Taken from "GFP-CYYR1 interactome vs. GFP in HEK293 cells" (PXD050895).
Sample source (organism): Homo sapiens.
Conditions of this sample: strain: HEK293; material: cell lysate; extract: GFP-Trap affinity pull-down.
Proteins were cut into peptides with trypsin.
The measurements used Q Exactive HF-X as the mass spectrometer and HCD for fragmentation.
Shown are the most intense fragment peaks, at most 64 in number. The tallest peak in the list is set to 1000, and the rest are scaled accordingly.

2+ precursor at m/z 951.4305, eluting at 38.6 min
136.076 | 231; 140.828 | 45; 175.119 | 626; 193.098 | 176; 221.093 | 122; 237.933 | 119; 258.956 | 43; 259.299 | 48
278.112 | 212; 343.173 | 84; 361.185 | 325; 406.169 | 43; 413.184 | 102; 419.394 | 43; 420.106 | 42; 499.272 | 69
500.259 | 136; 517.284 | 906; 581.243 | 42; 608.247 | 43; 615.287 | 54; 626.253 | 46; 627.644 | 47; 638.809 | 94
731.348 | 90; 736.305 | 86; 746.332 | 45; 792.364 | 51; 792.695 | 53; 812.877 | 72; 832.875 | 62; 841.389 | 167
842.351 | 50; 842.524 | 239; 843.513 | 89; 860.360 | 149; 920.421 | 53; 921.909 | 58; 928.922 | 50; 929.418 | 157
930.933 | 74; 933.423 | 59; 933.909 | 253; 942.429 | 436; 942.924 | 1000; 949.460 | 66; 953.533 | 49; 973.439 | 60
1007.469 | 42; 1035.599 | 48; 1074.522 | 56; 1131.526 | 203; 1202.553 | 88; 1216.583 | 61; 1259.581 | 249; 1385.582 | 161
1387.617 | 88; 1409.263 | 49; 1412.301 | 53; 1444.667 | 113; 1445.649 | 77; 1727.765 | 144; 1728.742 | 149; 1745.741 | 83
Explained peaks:
175.119  y1
361.185  y3
517.284  y4
638.809  y12++
731.348  y14++
812.877  y15++
841.389  y16++
221.093  b2
278.112  b3
626.253  b6
1385.582  b14
1727.765  b17
343.173  y3-H2O
499.272  y4-H2O
500.259  y4-NH3
615.287  y5-NH3
746.332  y6-NH3
860.360  y7-NH3
973.439  y8-NH3
1131.526  y10-NH3
1202.553  y11-NH3
1259.581  y12-NH3
1444.667  y14-NH3
832.875  y16-NH3++
608.247  b6-H2O
736.305  b8-H2O
1007.469  b11-H2O
193.098  a2
942.429  precursor-H2O++
942.924  precursor-NH3++
406.169  GYGQ internal
136.076  Y immonium
Proposed sequence: GYGYGQGAGTLNMDRGER
Probability correct: 0.90
Close rivals: none found
PTMs: none
Molecular formula: C78H120N26O28S
Precursor error: -1.1 ppm
Bond coverage: 7 of 17
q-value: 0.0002
Organism: Homo sapiens
Observed mass: 1900.846 Da
Order not fixed by the main ion series: G1-Y2, G5-Q6, G7-D14, G16-E17